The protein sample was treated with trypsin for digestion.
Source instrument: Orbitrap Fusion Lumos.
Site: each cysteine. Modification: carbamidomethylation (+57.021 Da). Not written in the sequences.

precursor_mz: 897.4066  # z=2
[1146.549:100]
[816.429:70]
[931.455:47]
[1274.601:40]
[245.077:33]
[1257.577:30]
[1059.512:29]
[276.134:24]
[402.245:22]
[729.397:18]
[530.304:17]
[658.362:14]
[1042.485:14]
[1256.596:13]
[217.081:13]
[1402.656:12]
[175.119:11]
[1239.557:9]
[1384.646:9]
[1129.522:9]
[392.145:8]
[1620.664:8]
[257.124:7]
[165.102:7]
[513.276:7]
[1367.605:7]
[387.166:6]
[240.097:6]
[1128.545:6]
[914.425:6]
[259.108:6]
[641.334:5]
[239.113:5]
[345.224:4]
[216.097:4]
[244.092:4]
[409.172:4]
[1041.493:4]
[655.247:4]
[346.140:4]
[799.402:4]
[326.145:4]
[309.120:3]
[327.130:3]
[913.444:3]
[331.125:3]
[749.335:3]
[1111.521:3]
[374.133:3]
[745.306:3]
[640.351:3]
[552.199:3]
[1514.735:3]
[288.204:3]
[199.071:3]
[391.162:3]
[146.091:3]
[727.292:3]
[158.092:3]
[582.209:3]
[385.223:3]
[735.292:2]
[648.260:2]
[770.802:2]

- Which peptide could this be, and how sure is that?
  N(+0.98)EFQQSQDSAQQGGLR
Confidence: 99%

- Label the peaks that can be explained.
  1146.549 -> y11, 816.429 -> y8, 931.455 -> y9, 1274.601 -> y12, 245.077 -> b2, 1257.577 -> y12-NH3, 1059.512 -> y10, 276.134 -> FQ internal, 402.245 -> y4, 729.397 -> y7, 530.304 -> y5, 658.362 -> y6, 1042.485 -> y10-NH3, 1256.596 -> y12-H2O, 217.081 -> a2, 1402.656 -> y13, 175.119 -> y1, 1384.646 -> y13-H2O, 1129.522 -> y11-NH3, 392.145 -> b3, 257.124 -> QQ internal, 513.276 -> y5-NH3, 1128.545 -> y11-H2O, 914.425 -> y9-NH3, 641.334 -> y6-NH3, 345.224 -> y3, 216.097 -> QS internal, 244.092 -> QD internal, 799.402 -> y8-NH3, 913.444 -> y9-H2O, 331.125 -> SQD internal, 374.133 -> b3-H2O, 288.204 -> y2, 158.092 -> y1-NH3, 735.292 -> b6, 648.260 -> b5

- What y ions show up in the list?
  y1, y2, y3, y4, y5, y6, y7, y8, y9, y10, y11, y12 and y13.